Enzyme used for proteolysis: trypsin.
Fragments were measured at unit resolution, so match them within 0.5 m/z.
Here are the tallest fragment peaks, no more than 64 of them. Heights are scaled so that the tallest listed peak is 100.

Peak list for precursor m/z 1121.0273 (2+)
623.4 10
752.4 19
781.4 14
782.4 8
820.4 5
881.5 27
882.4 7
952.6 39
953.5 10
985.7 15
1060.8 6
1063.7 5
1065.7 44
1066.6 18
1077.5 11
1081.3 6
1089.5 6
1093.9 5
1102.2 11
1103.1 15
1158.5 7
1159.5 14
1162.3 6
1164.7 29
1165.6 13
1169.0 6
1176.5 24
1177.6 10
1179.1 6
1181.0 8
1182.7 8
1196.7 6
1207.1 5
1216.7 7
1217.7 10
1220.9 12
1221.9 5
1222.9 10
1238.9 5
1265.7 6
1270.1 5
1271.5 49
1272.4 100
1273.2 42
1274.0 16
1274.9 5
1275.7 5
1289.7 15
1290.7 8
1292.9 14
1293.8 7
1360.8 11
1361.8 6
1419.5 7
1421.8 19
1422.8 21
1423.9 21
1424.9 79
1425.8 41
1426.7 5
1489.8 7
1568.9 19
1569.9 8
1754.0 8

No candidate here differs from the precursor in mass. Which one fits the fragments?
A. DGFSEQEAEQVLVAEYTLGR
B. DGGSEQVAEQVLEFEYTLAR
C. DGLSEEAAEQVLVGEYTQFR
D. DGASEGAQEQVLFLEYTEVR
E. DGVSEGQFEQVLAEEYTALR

Answer: E, DGVSEGQFEQVLAEEYTALR. The b and y ions that match come to 2 for A, 5 for B, 1 for C, 1 for D and 18 for E.

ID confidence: confident, 99%
Ions assigned: 623.4 y5 | 752.4 y6 | 881.5 y7 | 952.6 y8 | 1065.7 y9 | 1164.7 y10 | 1292.9 y11 | 1421.8 y12 | 1568.9 y13 | 1754.0 y15 | 985.7 y17(2+) | 1063.7 y19(2+) | 820.4 b8 | 1077.5 b10 | 1176.5 b11 | 1289.7 b12 | 1360.8 b13 | 1489.8 b14 | 1275.7 y11-NH3 | 1158.5 b11-H2O | 1159.5 b11-NH3 | 882.4 y7 iso1 | 953.5 y8 iso1 | 1066.6 y9 iso1 | 1165.6 y10 iso1 | 1177.6 b11 iso1 | 1290.7 b12 iso1 | 1293.8 y11 iso1 | 1361.8 b13 iso1 | 1422.8 y12 iso1 | 1569.9 y13 iso1